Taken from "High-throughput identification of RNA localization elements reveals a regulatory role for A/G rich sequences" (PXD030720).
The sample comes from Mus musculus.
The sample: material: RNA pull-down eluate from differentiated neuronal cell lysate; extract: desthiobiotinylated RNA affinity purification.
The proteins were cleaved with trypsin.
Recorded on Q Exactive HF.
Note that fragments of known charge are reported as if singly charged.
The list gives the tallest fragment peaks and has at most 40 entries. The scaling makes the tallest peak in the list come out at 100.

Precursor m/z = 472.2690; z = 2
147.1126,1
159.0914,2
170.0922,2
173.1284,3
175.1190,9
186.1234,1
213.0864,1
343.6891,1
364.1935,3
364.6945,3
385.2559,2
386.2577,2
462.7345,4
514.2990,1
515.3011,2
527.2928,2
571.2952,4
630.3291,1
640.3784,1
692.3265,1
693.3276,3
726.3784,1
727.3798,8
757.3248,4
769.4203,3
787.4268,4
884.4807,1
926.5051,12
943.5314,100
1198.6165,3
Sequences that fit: {"RLQEIER": "65%", "ELRQIER": "10%", "other": "25%"}
The fragments do not clearly separate these candidates.
Ions assigned (first sequence):
943.5314 → p
175.1190 → y1
787.4268 → y6
769.4203 → b6
527.2928 → b4
640.3784 → b5